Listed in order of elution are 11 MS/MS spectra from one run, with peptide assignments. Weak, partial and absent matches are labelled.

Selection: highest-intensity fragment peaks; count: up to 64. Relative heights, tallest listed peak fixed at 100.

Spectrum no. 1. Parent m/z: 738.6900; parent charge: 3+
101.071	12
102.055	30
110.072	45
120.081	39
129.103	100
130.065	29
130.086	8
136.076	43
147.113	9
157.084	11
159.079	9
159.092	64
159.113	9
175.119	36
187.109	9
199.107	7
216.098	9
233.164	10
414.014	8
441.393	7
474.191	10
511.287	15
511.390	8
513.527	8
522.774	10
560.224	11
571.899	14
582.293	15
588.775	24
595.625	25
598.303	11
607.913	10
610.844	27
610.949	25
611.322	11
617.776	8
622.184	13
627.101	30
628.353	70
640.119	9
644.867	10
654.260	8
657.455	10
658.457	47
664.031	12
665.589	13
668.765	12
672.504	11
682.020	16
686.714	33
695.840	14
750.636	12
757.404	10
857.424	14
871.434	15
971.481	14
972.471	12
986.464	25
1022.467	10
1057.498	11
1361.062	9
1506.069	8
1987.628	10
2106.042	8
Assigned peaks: Imm-E 102.06, Imm-W 159.09, y1 175.12, b5-NH3 511.29, y5-NH3 611.32, y5 628.35, y6 757.40, b8 857.42, y7 871.43, b9 971.48, y8 986.46, y9 1057.50
Possible sequences:
  KALTNEAENWADNEPNNKR | 90%
Modified residues: none; Bonds covered: 8 of 18; Precursor neutral mass: 2213.048 Da

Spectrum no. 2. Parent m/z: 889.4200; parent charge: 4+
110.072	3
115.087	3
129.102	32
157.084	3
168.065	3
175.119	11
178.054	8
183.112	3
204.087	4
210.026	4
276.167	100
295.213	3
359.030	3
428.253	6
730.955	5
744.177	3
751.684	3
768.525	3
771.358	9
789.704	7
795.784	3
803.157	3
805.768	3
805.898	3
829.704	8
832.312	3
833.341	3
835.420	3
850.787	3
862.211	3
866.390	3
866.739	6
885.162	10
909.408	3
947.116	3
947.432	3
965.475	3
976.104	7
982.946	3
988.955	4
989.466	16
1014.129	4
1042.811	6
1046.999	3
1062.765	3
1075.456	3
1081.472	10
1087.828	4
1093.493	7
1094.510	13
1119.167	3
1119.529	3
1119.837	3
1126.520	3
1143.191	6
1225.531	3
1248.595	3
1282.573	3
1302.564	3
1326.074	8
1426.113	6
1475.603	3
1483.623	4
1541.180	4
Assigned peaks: Imm-H 110.07, y1 175.12, b2-NH3 183.11, y2 276.17, b3-H2O 295.21, b4 428.25, y13 2+ 771.36, y21 3+ 789.70, y8 989.47, y28 3+ 1042.81, b20-NH3 2+ 1047.00, b30 3+ 1093.49
Possible sequences:
  KALDSNSLENDDLSAPGREPGHFNPESREDTR isolated at M+1 | 60%
Precursor neutral mass: 3553.651 Da (M+1 peak)

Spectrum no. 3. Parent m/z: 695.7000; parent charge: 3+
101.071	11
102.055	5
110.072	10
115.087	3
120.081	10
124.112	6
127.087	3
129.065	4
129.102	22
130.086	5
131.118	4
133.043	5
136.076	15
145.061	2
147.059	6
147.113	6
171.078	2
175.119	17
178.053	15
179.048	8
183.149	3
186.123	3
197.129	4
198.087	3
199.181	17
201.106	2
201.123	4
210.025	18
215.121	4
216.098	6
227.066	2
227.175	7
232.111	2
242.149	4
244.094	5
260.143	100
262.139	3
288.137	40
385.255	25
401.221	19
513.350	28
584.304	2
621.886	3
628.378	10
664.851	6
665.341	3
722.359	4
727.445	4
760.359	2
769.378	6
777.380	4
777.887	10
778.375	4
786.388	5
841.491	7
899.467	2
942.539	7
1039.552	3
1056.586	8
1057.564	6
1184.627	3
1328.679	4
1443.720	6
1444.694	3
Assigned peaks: Imm-Q 101.07, internal GS 145.06, a1 147.06, y1 175.12, internal SQ-H2O 198.09, internal IL-CO 199.18, internal SQ 216.10, internal IL 227.18, internal IQ 242.15, internal QD 244.09, a2 260.14, b2 288.14, y3 385.26, b3 401.22, y4 513.35, y10-NH3 2+ 584.30, y5 628.38, y12 2+ 664.85, y13 2+ 722.36, y6 727.45, y14-H2O 2+ 777.38, y14-NH3 2+ 777.89, y14 2+ 786.39, y7 841.49, y16 2+ 899.47, y8 942.54, y9-NH3 1039.55, y9 1056.59, y10 1184.63, y12 1328.68, y13 1443.72
Possible sequences:
  (carb)-MILIQDGSQNTNVDKPLR | 99%
Modified residues: carbamylation on the N-terminus; Bonds covered: 14 of 17; Precursor neutral mass: 2084.078 Da

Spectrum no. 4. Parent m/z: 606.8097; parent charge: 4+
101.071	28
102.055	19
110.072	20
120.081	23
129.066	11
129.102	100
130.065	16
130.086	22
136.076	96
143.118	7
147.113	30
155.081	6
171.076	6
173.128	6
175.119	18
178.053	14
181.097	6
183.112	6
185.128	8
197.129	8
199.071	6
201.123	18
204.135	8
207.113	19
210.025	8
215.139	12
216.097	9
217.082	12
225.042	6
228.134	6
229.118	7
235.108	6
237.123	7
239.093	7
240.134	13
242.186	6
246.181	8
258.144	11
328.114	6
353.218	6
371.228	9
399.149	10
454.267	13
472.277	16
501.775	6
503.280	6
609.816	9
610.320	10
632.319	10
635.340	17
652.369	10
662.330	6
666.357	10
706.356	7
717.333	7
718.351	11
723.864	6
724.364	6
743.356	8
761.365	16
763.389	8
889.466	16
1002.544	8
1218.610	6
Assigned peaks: Imm-Q 101.07, Imm-E 102.06, y1-H2O 129.10, y1-NH3 130.09, Imm-Y 136.08, y1 147.11, internal LS-CO 173.13, internal LS-H2O 183.11, internal LT-H2O 197.13, internal TD-H2O 199.07, internal LS 201.12, internal LT 215.14, internal NT 216.10, internal TD 217.08, internal QV 228.13, internal DL 229.12, b2-H2O 240.13, internal IK 242.19, y2 246.18, b2 258.14, b3-H2O 353.22, b3 371.23, b4-H2O 454.27, b4 472.28, y8 2+ 501.78, y4 503.28, y10 2+ 609.82, y10 2+ 13C 610.32, y5 632.32, b5 635.34, y11 2+ 666.36, y12 2+ 723.86, y12 2+ 13C 724.36, y6-H2O 743.36, y6 761.37, b6 763.39, y7 889.47, y8 1002.54, y10 1218.61
Possible sequences:
  KELTYQNTDLSEIKEEEQVK | 99%
Modified residues: none; Bonds covered: 15 of 19; Precursor neutral mass: 2423.210 Da

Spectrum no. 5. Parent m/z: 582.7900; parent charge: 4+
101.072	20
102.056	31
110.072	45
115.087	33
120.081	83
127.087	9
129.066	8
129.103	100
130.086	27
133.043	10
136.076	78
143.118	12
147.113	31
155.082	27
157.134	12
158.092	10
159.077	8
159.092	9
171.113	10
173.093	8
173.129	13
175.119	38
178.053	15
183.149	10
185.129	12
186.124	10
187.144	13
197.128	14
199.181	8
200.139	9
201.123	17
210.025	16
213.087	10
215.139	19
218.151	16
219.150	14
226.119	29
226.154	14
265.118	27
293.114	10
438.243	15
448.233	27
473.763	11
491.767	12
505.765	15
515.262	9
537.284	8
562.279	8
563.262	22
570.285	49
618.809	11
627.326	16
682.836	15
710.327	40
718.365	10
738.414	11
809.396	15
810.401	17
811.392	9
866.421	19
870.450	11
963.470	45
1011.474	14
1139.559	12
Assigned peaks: Imm-Q 101.07, Imm-E 102.06, Imm-F 120.08, Imm-C(cam) 133.04, y1-NH3 158.09, y1 175.12, b2 226.15, y3 448.23, b9 2+ 505.77, y4 563.26, b10 2+ 570.29, b11 2+ 618.81, b12 2+ 682.84, y5 710.33, y6 809.40, y6 13C 810.40, y7 866.42, y8 963.47, b18-H2O 2+ 1011.47, b10 1139.56
Possible sequences:
  KPC(cam)NRPSGLEPQPGVFDC(cam)LR isolated at M+1 | 90%
Modified residues: carbamidomethylation on C3 and carbamidomethylation on C18; Bonds covered: 11 of 19; Precursor neutral mass: 2327.131 Da (M+1 peak)

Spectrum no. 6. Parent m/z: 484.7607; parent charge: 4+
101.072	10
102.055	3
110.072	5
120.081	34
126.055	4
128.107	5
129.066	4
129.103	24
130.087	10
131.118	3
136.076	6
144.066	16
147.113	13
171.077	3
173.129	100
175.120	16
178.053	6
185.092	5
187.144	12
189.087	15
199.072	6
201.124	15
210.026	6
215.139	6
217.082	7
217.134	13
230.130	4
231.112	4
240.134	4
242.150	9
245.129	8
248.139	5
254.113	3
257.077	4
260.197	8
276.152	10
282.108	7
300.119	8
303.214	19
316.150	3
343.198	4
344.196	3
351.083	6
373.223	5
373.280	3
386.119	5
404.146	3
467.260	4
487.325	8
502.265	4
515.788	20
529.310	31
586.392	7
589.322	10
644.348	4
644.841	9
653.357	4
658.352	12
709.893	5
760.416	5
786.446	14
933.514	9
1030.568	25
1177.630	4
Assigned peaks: Imm-Q 101.07, Imm-E 102.06, Imm-F 120.08, a2 173.13, y1 175.12, internal TL-CO 187.14, internal DT-CO 189.09, internal DT-H2O 199.07, b2 201.12, internal TL 215.14, internal DT 217.08, internal FP-CO 217.13, internal LQ 242.15, internal FP 245.13, y2 303.21, b3 316.15, internal TLQ 343.20, y8 3+ 344.20, internal PFK 373.22, y7 2+ 467.26, internal PFKE 502.27, y8 2+ 515.79, y4 529.31, y9 2+ 589.32, y10-H2O 2+ 644.35, y10-NH3 2+ 644.84, y10 2+ 653.36, y5 658.35, y11 2+ 709.89, y12 2+ 760.42, y6 786.45, y7 933.51, y8 1030.57, y9 1177.63
Possible sequences:
  SLDTTLQFPFKEPEKR | 99%
Modified residues: none; Bonds covered: 13 of 15; Precursor neutral mass: 1935.014 Da

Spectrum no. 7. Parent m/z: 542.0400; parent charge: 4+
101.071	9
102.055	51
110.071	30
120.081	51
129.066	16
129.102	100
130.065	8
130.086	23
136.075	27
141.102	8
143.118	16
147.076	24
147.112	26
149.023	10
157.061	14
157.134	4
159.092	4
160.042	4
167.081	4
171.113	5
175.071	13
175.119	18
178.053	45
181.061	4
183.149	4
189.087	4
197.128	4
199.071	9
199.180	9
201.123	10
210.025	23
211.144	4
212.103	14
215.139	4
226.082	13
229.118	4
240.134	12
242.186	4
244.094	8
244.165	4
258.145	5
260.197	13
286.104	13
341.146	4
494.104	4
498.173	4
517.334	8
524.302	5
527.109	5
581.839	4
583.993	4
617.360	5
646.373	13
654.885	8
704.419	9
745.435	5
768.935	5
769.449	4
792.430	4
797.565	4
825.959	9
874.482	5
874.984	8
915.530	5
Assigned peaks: Imm-E 102.06, Imm-F 120.08, y1-H2O 129.10, y1-NH3 130.09, a2 147.08, y1 147.11, b2-H2O 157.06, b2 175.07, y2-H2O 242.19, y2 260.20, b3-H2O 286.10, internal ENP 341.15, y4 517.33, y5 646.37, y10 2+ 654.89, y11 2+ 704.42, y6 745.44, y12 2+ 768.94, y13 2+ 825.96, y14 2+ 874.48, y14 2+ 13C 874.98
Possible sequences:
  SSENPNEVFRFLVEEKIK | 90%
Modified residues: none; Bonds covered: 11 of 17; Precursor neutral mass: 2164.131 Da

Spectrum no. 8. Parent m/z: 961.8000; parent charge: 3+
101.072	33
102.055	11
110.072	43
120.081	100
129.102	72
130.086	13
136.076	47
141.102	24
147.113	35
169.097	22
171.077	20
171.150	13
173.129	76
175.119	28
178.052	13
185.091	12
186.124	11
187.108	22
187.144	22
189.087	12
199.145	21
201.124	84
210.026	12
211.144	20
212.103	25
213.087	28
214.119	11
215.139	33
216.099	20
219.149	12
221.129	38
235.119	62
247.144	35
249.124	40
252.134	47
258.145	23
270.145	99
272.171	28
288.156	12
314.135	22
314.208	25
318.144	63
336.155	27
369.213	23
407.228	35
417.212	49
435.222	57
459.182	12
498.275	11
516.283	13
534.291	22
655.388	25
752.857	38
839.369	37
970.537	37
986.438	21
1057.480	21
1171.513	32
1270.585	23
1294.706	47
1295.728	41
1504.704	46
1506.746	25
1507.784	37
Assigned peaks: Imm-Q 101.07, Imm-E 102.06, Imm-H 110.07, Imm-F 120.08, y1-H2O 129.10, y1-NH3 130.09, y1 147.11, b2-H2O 169.10, b2 187.11, y2-NH3 258.15, b3-H2O 270.15, b3 288.16, internal STF-H2O 318.14, internal STF 336.16, a4 407.23, b4-H2O 417.21, b4 435.22, internal NTQD 459.18, b5-H2O 516.28, b5 534.29, y12 2+ 752.86, y6 839.37, y7 986.44, y8 1057.48, y9 1171.51, y10 1270.59, y12 1504.70
Possible sequences:
  VSTFVVSTVNTQDPHVNAFFQEC(cam)QK isolated at M+1 | 90%
Modified residues: carbamidomethylation on C23; Bonds covered: 11 of 24; Precursor neutral mass: 2882.378 Da (M+1 peak)

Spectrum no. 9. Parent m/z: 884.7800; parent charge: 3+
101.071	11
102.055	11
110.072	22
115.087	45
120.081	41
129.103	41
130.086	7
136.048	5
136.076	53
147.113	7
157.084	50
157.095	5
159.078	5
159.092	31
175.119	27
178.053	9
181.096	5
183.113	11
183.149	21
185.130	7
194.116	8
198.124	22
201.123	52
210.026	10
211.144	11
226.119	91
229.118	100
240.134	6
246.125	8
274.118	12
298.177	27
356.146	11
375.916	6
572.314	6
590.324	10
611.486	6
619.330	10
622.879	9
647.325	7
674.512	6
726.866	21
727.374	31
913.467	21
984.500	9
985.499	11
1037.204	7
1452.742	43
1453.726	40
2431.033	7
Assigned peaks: Imm-Q 101.07, Imm-E 102.06, Imm-H 110.07, Imm-Y 136.08, Imm-W 159.09, y1 175.12, internal PL-CO 183.15, internal LA 185.13, internal PQ-CO 198.12, a2 201.12, internal PL 211.14, internal PQ 226.12, b2 229.12, internal SW-CO 246.13, internal SW 274.12, internal PLS 298.18, internal PEE 356.15, y5-H2O 572.31, y5 590.32, y12 2+ 726.87, y6 727.37, y7 913.47, y8 984.50, y8 13C 985.50, y12 1452.74
Possible sequences:
  VEVPQPLSWYPEELAWHTNLSR isolated at M+1 | 90%
Modified residues: none; Bonds covered: 7 of 21; Precursor neutral mass: 2651.318 Da (M+1 peak)

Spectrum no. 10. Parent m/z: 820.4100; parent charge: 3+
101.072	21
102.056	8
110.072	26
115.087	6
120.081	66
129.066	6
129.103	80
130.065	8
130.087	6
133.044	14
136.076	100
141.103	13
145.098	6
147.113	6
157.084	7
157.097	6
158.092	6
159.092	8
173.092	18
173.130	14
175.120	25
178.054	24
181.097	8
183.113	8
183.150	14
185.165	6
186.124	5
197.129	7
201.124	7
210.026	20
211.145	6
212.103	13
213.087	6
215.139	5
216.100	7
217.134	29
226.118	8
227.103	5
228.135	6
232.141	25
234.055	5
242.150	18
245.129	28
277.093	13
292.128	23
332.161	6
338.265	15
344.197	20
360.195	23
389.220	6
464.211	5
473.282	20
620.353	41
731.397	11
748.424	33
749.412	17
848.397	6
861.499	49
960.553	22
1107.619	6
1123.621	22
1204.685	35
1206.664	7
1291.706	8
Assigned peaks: Imm-Q 101.07, Imm-F 120.08, Imm-C(cam) 133.04, Imm-Y 136.08, a2 145.10, y1-NH3 158.09, b2 173.09, internal TV-CO 173.13, y1 175.12, internal TV-H2O 183.11, internal TV 201.12, internal QS 216.10, internal PF-CO 217.13, y2 232.14, internal LQ 242.15, internal PF 245.13, internal YQ 292.13, internal SPF 332.16, internal PFV 344.20, y3 360.20, internal LQF 389.22, b4 464.21, y4 473.28, y5 620.35, y6-NH3 731.40, y6 748.42, y7 861.50, y8 960.55, y9 1107.62, y10 1204.69, y11 1291.71
Possible sequences:
  TAYQSNTVAAC(cam)SPFVLQFLQGR isolated at M+1 | 70%
  TAYQSN(deam)TVAAC(cam)SPFVLQFLQGR | 15%
Deamidation and a 13C precursor both add about 1 Da.
Precursor neutral mass: 2458.208 Da (M+1 peak)

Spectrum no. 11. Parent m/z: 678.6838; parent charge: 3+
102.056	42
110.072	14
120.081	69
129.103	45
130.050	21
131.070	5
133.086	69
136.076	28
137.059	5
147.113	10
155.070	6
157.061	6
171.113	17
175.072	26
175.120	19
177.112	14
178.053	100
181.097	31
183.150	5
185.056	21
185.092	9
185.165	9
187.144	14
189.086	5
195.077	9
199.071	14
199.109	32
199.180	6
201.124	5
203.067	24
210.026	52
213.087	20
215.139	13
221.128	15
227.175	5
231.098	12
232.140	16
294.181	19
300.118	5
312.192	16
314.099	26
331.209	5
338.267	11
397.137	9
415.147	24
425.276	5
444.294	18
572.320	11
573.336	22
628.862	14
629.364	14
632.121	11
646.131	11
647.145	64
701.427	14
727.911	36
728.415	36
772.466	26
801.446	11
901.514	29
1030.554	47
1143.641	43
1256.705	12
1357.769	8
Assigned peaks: Imm-E 102.06, Imm-F 120.08, a2 175.07, y1 175.12, b2-H2O 185.06, b2 203.07, y2 232.14, internal PTI-H2O 294.18, internal PTI 312.19, b3-H2O 314.10, y3 331.21, b4-H2O 415.15, internal PTIL 425.28, y4 444.29, y10 2+ 572.32, y5 573.34, y11 2+ 628.86, y11 2+ 13C 629.36, y6 701.43, y13 2+ 727.91, y13 2+ 13C 728.42, y7 772.47, y14 2+ 801.45, y8 901.51, y9 1030.55, y10 1143.64, y11 1256.71, y12 1357.77
Possible sequences:
  N(deam)SETFPTILEEAKELVGR | 99%
Modified residues: deamidation on N1; Bonds covered: 15 of 17; Precursor neutral mass: 2033.030 Da

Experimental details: Sampled organism(s): Homo sapiens. The study maps proteome changes in primary human peripheral blood mononuclear cells after inflammatory stimulation and after additional treatment with the anti-inflammatory drug dexamethasone. This dataset holds only the cytoplasmic protein fractions of stimulated, dexamethasone-treated cells from three donors, each measured in several runs. Cytoplasmic protein fraction of PBMCs, tryptic digest, shotgun LC-MS/MS on a Q Exactive. Conditions of this sample: material: peripheral blood mononuclear cells; treatment: inflammatory stimulation plus dexamethasone; extract: cytoplasmic proteins. Digestion enzyme: trypsin. Fragmented by HCD.